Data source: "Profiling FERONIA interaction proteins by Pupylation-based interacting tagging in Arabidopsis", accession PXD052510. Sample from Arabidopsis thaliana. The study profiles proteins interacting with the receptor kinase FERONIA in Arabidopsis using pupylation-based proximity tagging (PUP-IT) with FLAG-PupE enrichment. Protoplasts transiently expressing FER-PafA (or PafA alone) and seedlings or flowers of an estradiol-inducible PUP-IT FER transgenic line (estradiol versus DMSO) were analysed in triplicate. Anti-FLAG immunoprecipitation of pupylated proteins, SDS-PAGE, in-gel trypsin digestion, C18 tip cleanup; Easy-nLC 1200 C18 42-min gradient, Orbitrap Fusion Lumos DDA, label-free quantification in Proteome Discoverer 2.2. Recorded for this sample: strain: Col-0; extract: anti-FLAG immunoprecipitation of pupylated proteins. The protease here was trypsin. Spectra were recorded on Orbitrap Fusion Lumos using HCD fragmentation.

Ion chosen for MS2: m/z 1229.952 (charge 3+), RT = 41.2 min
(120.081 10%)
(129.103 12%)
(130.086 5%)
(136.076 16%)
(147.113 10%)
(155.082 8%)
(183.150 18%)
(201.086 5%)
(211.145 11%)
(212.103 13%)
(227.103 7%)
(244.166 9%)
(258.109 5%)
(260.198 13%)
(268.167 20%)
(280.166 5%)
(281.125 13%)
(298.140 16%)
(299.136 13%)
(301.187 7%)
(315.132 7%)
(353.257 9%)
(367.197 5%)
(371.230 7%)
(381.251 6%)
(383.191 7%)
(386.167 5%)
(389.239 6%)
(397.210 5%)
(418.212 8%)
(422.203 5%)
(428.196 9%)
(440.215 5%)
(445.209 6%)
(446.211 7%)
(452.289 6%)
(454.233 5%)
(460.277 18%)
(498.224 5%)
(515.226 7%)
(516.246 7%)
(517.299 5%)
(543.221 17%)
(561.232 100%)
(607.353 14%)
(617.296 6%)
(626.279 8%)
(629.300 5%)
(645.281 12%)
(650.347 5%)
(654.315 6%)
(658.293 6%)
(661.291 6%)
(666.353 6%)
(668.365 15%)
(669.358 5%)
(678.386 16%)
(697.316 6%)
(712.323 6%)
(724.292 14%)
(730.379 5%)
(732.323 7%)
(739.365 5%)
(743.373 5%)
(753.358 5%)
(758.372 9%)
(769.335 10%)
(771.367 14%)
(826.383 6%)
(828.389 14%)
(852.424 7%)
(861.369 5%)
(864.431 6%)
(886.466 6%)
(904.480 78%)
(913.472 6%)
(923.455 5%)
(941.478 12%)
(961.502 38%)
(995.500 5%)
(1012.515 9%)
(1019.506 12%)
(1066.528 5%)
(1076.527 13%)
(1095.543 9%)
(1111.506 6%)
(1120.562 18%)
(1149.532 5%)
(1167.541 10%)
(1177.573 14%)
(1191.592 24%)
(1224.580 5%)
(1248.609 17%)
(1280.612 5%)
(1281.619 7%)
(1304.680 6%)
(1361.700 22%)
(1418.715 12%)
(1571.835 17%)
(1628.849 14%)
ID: VAGNGPLGE(+57.02)AEDLLYPGGSFDPLGLATDPEAFAELK (less likely); else (+57.02)-VAGNGPLGEAEDLLYPGGSFDPLGLATDPEAFAELK (less likely)
Peak identities, taking the likeliest candidate: [(120.08, "immonium F"), (129.10, "y1-H2O+"), (130.09, "y1-NH3+"), (136.08, "immonium Y"), (147.11, "y1+"), (212.10, "int PGG"), (260.20, "y2+"), (268.17, "int GPL"), (298.14, "int PEA"), (299.14, "int PGGS"), (315.13, "int GE(+57.02)A"), (371.23, "y3-H2O+"), (381.25, "int PLGL"), (383.19, "int DPLG"), (389.24, "y3+"), (445.21, "int PEAF"), (452.29, "int PLGLA"), (454.23, "int PLGE(+57.02)"), (460.28, "y4+"), (516.25, "int PEAFA"), (561.23, "int PGGSFD"), (607.35, "y5+"), (654.32, "int PLGE(+57.02)AE"), (666.35, "b8+"), (678.39, "y6+"), (852.42, "b9+"), (886.47, "y8-H2O+"), (904.48, "y8+"), (923.46, "b10+"), (1019.51, "y9+"), (1066.53, "y21++"), (1120.56, "y10+"), (1149.53, "b12-H2O+"), (1167.54, "b12+"), (1191.59, "y11+"), (1280.61, "b13+"), (1281.62, "b13+ 13C"), (1304.68, "y12+"), (1361.70, "y13+"), (1418.72, "y27++"), (1571.84, "y15+")]